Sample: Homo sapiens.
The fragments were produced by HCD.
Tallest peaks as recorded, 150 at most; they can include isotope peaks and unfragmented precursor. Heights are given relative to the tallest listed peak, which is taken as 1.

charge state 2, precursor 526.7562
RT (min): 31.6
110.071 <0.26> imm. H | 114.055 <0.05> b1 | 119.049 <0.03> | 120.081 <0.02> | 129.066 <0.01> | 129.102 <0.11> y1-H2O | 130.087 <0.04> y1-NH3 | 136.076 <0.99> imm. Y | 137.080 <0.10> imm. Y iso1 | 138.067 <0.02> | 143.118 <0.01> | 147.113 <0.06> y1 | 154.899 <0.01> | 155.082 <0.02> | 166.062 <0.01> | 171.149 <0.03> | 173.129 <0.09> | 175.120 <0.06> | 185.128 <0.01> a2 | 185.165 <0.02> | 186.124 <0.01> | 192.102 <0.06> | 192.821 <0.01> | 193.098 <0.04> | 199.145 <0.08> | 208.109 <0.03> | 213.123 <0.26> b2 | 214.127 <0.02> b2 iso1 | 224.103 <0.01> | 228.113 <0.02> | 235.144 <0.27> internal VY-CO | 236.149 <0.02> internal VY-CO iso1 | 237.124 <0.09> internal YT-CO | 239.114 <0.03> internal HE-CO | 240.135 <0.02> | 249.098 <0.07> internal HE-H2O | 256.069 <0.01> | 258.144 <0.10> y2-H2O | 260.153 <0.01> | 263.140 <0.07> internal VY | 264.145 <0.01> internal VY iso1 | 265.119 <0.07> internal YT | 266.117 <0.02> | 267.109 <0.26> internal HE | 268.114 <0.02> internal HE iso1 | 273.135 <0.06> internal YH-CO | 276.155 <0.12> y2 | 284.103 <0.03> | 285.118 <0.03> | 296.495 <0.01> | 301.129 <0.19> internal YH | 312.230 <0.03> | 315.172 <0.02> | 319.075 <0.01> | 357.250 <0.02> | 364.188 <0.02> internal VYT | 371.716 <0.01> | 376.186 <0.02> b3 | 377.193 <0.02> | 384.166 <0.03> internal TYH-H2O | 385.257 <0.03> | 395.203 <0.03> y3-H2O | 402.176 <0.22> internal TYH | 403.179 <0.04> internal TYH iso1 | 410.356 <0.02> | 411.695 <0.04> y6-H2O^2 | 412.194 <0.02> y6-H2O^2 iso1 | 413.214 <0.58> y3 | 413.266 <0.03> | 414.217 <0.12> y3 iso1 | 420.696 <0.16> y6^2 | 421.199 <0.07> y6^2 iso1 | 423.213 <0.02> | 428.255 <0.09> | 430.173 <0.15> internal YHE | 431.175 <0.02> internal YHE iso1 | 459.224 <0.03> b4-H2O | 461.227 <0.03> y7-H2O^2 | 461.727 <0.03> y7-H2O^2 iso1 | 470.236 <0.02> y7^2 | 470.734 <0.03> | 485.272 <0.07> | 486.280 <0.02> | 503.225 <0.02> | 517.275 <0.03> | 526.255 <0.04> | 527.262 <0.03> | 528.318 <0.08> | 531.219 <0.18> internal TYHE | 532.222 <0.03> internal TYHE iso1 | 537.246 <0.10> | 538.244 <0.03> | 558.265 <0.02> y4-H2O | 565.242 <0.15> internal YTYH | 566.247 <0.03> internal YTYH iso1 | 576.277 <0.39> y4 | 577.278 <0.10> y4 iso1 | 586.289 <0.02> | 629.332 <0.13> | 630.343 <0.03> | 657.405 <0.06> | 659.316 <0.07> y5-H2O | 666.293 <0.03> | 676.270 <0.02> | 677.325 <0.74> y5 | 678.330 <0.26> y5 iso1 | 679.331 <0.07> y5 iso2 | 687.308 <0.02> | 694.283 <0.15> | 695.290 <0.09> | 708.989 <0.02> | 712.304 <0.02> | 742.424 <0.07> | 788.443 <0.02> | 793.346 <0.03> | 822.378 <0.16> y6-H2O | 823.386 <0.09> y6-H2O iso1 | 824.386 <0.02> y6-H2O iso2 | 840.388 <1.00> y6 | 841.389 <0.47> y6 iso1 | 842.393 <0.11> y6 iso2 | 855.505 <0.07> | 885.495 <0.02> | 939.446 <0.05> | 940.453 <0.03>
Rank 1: [Acetyl]-AVYTYHEK (secure, 99%)
PTMs: acetylation on the N-terminus
Calculated monoisotopic mass: 1051.4975 Da
Bond coverage: 7 of 7
From protein: Nitric oxide synthase-interacting protein (NOSIP, Q9Y314)
Organism: Homo sapiens
Residues the ladder does not order: none